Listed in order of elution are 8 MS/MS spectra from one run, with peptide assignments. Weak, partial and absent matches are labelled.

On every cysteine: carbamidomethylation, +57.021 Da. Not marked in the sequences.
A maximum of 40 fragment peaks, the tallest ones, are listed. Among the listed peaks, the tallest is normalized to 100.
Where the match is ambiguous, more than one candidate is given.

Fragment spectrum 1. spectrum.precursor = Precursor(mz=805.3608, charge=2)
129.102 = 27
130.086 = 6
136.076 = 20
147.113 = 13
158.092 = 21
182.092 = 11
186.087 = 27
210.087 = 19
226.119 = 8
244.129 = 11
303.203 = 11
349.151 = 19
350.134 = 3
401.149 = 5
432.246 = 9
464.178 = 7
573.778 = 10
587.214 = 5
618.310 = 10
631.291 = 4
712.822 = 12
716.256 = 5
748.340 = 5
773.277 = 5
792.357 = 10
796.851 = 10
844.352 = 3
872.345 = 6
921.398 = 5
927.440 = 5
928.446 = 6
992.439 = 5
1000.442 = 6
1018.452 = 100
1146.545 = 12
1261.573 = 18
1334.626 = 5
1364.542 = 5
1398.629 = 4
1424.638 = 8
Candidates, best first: unidentified

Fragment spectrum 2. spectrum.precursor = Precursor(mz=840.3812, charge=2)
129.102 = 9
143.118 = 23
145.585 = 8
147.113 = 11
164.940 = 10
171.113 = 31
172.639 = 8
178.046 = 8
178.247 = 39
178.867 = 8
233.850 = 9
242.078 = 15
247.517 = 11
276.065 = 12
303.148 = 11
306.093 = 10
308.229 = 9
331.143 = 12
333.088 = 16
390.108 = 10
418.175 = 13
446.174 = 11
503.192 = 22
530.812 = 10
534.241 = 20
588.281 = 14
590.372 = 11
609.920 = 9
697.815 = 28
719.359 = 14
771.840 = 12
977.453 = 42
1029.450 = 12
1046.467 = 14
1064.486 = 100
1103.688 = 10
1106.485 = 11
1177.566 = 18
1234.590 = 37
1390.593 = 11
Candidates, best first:
  GLDCGISGNSGKDEE(+14.02)K (moderate, 75%)
  GLDCGISGNSGKDE(+14.02)EK (very weak, 10%)
Marked peaks (first sequence): 129.102 -> y1-H2O; 143.118 -> a2; 147.113 -> y1; 171.113 -> b2; 276.065 -> internal-DC; 331.143 -> internal-CGI; 333.088 -> internal-DCG; 418.175 -> a4; 446.174 -> b4; 503.192 -> b5; 534.241 -> y4; 697.815 -> y13²⁺; 719.359 -> y6; 977.453 -> y9; 1046.467 -> y10-H2O; 1064.486 -> y10; 1177.566 -> y11; 1234.590 -> y12; 1390.593 -> b14

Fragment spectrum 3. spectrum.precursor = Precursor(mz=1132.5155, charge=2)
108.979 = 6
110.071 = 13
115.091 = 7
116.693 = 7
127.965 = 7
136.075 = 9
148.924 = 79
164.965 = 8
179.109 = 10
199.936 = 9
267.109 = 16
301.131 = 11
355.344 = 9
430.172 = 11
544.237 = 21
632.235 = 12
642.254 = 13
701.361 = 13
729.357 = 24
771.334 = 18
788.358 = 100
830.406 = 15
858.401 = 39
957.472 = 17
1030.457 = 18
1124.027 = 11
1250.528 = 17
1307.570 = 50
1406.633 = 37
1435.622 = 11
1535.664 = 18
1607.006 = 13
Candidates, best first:
  LISDYHEVGGYGNAPFN(-17.03)NGEK (very weak, 20%)
  LISDYHEVGGYGNAPFNN(-17.03)GEK (very weak, 20%)
Marked peaks (first sequence): 110.071 -> imm. H; 136.075 -> imm. Y; 267.109 -> internal-HE; 301.131 -> internal-YH; 430.172 -> internal-YHE; 544.237 -> y5; 642.254 -> internal-PFN(-17.03)NGE; 701.361 -> a6; 729.357 -> b6; 771.334 -> y7-NH3; 788.358 -> y7; 830.406 -> a7; 858.401 -> b7; 957.472 -> b8; 1030.457 -> y10; 1307.570 -> y13; 1406.633 -> y14; 1535.664 -> y15

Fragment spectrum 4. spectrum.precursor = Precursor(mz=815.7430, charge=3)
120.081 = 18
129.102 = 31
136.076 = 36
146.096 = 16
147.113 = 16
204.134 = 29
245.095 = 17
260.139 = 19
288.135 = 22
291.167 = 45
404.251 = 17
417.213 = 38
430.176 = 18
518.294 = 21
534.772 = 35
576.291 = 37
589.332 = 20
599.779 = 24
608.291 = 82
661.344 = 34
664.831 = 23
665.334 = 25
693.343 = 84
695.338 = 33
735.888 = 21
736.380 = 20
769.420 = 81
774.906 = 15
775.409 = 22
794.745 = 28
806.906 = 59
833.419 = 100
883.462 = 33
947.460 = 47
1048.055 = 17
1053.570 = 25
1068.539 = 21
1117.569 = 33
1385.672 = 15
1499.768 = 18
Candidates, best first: no peptide assigned

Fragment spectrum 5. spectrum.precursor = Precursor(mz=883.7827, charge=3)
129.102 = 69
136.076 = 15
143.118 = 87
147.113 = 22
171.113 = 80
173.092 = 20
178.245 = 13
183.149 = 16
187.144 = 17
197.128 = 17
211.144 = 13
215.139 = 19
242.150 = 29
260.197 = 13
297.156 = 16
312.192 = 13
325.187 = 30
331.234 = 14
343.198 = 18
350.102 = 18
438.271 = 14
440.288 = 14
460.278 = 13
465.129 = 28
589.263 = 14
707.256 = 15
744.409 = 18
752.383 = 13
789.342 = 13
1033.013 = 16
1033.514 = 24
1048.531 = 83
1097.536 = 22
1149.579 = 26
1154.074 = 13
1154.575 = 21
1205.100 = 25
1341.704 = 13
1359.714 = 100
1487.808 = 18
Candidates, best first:
  GLATLEDGM(+31.99)EIKPLTPAQYEEALK (moderate, 80%)
Marked peaks: 129.102 -> y1-H2O; 136.076 -> imm. Y; 143.118 -> a2; 147.113 -> y1; 171.113 -> b2; 173.092 -> internal-AT; 183.149 -> internal-PL-CO; 187.144 -> internal-TL-CO; 197.128 -> internal-TL-H2O; 211.144 -> internal-PL; 215.139 -> internal-TL; 242.150 -> b3; 260.197 -> y2; 297.156 -> internal-PAQ; 312.192 -> internal-PLT; 325.187 -> b4-H2O; 331.234 -> y3; 343.198 -> b4; 350.102 -> internal-GM(+31.99)E; 438.271 -> b5-H2O; 440.288 -> internal-KPLT; 460.278 -> y4; 465.129 -> internal-EDGM(+31.99); 589.263 -> internal-PAQYE; 744.409 -> y13²⁺; 752.383 -> y6; 1033.013 -> y18²⁺; 1033.514 -> y18²⁺ iso1; 1048.531 -> y9; 1097.536 -> y19²⁺; 1149.579 -> y10; 1154.074 -> y20²⁺; 1154.575 -> y20²⁺ iso1; 1341.704 -> y12-H2O; 1359.714 -> y12; 1487.808 -> y13

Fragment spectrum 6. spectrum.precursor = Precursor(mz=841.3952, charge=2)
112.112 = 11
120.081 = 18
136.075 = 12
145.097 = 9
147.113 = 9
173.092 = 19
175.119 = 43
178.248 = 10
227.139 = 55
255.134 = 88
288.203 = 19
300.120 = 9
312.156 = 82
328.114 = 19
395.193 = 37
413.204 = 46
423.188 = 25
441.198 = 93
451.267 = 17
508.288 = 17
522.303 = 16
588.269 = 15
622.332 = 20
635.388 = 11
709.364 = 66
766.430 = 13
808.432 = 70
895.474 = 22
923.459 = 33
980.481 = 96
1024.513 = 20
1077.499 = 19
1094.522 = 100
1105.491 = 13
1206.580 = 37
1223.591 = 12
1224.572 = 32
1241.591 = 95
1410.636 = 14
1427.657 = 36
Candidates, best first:
  (+26.02)-LDGEFNGDVSNGYLR (strong, 85%)
Marked peaks: 112.112 -> a1; 120.081 -> imm. F; 136.075 -> imm. Y; 175.119 -> y1; 227.139 -> a2; 255.134 -> b2; 288.203 -> y2; 312.156 -> b3; 413.204 -> a4; 423.188 -> b4-H2O; 441.198 -> b4; 451.267 -> y3; 508.288 -> y4; 588.269 -> b5; 622.332 -> y5; 709.364 -> y6; 808.432 -> y7; 923.459 -> y8; 980.481 -> y9; 1077.499 -> y10-NH3; 1094.522 -> y10; 1223.591 -> y11-H2O; 1224.572 -> y11-NH3; 1241.591 -> y11; 1410.636 -> y13-NH3; 1427.657 -> y13

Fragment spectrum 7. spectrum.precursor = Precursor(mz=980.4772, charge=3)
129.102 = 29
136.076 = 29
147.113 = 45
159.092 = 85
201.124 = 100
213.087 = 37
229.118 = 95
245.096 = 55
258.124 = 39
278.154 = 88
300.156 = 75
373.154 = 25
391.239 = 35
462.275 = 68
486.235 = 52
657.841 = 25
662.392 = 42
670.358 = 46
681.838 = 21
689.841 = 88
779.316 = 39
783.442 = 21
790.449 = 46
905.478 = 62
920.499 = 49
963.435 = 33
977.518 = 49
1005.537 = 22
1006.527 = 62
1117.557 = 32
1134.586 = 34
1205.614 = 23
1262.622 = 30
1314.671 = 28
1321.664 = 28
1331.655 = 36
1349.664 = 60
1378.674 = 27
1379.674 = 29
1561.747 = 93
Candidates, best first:
  DLAWIALHGPMGSPDPM(+15.99)QTN(+0.98)QSIAIMK (strong, 90%)
  DLAWIALHGPMGSPDP(+15.99)MQTN(+0.98)QSIAIMK (very weak, 5%)
Marked peaks (first sequence): 129.102 -> y1-H2O; 147.113 -> y1; 159.092 -> imm. W; 201.124 -> a2; 213.087 -> internal-PD; 229.118 -> b2; 245.096 -> internal-PM(+15.99); 258.124 -> internal-AW; 278.154 -> y2; 300.156 -> b3; 373.154 -> internal-PM(+15.99)Q; 391.239 -> y3; 462.275 -> y4; 486.235 -> b4; 657.841 -> y12-CH4SO²⁺; 662.392 -> y6; 670.358 -> b6; 689.841 -> y12²⁺; 783.442 -> b7; 790.449 -> y7; 905.478 -> y8; 920.499 -> b8; 977.518 -> b9; 1006.527 -> y9; 1117.557 -> y10-NH3; 1134.586 -> y10; 1205.614 -> b11; 1314.671 -> y12-CH4SO; 1349.664 -> b13; 1378.674 -> y12; 1379.674 -> y12 iso1; 1561.747 -> b15

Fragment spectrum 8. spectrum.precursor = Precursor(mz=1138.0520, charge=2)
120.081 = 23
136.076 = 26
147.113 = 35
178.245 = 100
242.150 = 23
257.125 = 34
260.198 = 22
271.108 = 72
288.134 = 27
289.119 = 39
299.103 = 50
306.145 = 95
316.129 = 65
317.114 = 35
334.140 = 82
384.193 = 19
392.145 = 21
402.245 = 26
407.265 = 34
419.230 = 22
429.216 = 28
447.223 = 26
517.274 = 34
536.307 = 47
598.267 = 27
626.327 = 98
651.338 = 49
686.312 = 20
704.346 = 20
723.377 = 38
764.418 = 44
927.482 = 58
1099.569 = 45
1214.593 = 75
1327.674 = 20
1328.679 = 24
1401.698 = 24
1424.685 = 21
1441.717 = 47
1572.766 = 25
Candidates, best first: no confident match

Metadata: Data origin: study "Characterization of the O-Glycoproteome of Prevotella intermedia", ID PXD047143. Species of origin: Prevotella intermedia ATCC 25611 = DSM 20706. Experimental condition: strain: ATCC 25611. Protease for the digest: trypsin. Spectra were acquired on Orbitrap Fusion Lumos.